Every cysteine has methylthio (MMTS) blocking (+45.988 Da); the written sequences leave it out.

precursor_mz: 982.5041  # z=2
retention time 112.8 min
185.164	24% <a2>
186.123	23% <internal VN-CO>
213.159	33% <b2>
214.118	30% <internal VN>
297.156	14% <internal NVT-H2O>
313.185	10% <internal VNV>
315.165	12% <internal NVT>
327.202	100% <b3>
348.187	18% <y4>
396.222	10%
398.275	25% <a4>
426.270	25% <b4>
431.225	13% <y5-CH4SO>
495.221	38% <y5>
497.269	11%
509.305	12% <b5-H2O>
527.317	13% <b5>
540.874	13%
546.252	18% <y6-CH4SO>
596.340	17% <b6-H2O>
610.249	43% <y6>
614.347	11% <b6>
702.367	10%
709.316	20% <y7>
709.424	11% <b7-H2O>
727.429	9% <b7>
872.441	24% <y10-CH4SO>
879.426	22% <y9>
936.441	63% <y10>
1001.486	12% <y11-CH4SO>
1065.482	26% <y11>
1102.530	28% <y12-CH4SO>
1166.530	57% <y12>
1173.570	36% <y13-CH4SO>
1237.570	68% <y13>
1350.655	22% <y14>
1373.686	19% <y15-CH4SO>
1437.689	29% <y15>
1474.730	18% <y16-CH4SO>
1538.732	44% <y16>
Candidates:
* IVNVTSLATEGGLVDM[Oxidation]GGSK	99%
Mods: oxidation on M16; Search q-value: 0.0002; Protein: MAX gene-associated protein (MGA, Q8IWI9); Location: 2651-2670; Species: Homo sapiens; Order not shown by the fragments: I1-V2, G12-L13, G17-K20

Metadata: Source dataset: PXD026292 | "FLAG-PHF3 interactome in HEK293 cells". Species sampled: Homo sapiens. Experimental condition: strain: HEK293T; material: cells (anti-FLAG immunoprecipitate); time: 48 h after transfection; extract: glycine eluate, trypsin digest. For digestion, trypsin was used. Acquisition details: instrument Q Exactive, fragmentation HCD.